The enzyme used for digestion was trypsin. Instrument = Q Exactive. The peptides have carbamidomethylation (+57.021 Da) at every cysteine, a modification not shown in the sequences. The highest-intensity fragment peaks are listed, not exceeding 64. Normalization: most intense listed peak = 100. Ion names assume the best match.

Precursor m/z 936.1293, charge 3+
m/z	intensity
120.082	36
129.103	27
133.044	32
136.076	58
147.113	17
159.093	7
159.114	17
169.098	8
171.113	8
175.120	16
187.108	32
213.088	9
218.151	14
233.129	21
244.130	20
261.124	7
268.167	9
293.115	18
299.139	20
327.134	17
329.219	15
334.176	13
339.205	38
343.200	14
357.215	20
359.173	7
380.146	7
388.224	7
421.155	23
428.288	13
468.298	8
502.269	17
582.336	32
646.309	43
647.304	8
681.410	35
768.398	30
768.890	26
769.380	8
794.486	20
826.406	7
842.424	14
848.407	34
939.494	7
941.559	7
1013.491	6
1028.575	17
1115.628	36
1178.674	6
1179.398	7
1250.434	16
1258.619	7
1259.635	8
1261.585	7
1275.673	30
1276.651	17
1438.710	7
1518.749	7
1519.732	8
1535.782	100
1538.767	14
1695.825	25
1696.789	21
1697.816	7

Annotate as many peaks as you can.
y13 1535.782 | Y immonium 136.076 | y10 1115.628 | F immonium 120.082 | y6 681.410 | y14++ 848.407 | y5 582.336 | b2 187.108 | C(cam) immonium 133.044 | y13++ 768.398 | y11 1275.673 | y1-H2O 129.103 | y14 1695.825 | internal-CPY 421.155 | internal-PY-CO 233.129 | internal-SVGL 357.215 | y7 794.486 | internal-YY-CO 299.139 | internal-SVG 244.130 | internal-YE 293.115 | internal-YY 327.134 | y1 147.113 | a2 159.114 | y9 1028.575 | b4 343.200 | y2 218.151 | internal-GLY 334.176 | b3-H2O 268.167 | y4 468.298 | internal-GL 171.113 | b2-H2O 169.098 | y12 1438.710 | internal-YES 380.146 | internal-PY 261.124 | y11-NH3 1258.619 | y13-NH3 1518.749 | y8 941.559

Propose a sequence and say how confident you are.
1. VSVGLYYESLCPYCSSFIVNHLAK (99%)